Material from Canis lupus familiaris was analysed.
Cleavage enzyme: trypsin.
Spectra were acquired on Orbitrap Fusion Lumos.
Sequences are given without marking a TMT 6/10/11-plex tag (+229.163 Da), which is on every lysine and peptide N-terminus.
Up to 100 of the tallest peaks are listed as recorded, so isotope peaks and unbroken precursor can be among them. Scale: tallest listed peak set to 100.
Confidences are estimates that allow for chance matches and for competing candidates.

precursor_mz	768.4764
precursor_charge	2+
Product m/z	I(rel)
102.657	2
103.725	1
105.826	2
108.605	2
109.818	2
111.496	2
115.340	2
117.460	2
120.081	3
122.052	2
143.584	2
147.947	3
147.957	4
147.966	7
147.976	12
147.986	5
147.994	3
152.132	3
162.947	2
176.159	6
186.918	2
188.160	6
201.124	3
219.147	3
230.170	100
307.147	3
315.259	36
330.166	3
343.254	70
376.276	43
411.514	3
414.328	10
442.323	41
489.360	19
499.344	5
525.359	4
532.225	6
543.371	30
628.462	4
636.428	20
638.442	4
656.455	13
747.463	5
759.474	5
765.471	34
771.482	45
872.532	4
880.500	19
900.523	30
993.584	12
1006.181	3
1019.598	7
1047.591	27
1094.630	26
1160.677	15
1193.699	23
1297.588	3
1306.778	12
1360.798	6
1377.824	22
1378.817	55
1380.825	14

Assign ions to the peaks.
376.276: y1 +K | 489.360: y2 +L | 636.428: y3 +F | 765.471: y4 +E | 880.500: y5 +D | 993.584: y6 +L | 1094.630: y7 +T | 1193.699: y8 +V | 343.254: b1 +L | 442.323: b2 +V | 543.371: b3 +T | 656.455: b4 +L | 771.482: b5 +D | 900.523: b6 +E | 1047.591: b7 +F | 1160.677: b8 +L | 747.463: y4-18 | 525.359: b3-18 | 638.442: b4-18 | 315.259: a1 | 414.328: a2 | 628.462: a4 | 872.532: a6 | 1019.598: a7 | 759.474: precursor-18(2+) | 201.124: int VT | 330.166: int TLD | 120.081: imm F | 230.170: tag ion

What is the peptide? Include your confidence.
* LVTLDEFLK	very high, 99%